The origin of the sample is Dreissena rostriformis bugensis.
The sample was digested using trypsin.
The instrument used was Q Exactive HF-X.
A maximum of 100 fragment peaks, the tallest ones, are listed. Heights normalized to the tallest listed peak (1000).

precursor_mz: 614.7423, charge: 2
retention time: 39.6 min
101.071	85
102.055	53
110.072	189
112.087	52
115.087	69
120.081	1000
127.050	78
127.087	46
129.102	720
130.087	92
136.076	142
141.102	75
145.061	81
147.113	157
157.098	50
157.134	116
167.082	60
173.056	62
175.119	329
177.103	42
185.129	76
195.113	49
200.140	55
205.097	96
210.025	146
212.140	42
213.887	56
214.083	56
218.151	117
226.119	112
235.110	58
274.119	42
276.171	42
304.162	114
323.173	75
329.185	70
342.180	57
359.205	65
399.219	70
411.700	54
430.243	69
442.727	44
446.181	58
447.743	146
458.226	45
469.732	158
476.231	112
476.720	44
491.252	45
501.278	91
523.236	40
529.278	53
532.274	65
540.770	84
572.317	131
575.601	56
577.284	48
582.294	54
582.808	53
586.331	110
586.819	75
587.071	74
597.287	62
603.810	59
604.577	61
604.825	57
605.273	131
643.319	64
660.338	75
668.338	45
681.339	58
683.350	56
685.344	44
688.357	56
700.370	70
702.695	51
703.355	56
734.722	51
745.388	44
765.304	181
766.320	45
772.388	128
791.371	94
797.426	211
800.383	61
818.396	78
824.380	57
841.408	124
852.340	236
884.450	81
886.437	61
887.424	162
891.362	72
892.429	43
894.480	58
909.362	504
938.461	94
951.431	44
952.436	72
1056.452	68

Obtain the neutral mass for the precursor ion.
1227.470 Da, where the mass equals 2 times (m/z − 1.00728).

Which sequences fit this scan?
GDFGSC(cam)EEEAK
Probability correct: 99%

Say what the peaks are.
102.055 [imm(E)]; 120.081 [imm(F)]; 129.102 [y1-H2O]; 130.087 [y1-NH3]; 145.061 [a2]; 147.113 [y1]; 173.056 [b2]; 200.140 [y2-H2O]; 218.151 [y2]; 329.185 [y3-H2O]; 446.181 [y8-H2O(2+)]; 458.226 [y4-H2O]; 476.231 [y4]; 605.273 [y5]; 765.304 [y6]; 852.340 [y7]; 891.362 [y8-H2O]; 909.362 [y8]

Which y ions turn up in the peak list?
y1, y2, y4, y5, y6, y7 and y8.

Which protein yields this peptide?
N-alpha-acetyltransferase 15, NatA auxiliary subunit (DPMN_159697, A0A9D4IN35, Dreissena polymorpha), residues 680 to 690.

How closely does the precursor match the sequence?
The calculated m/z equals 614.7430; accordingly, the error equals -1.1 ppm.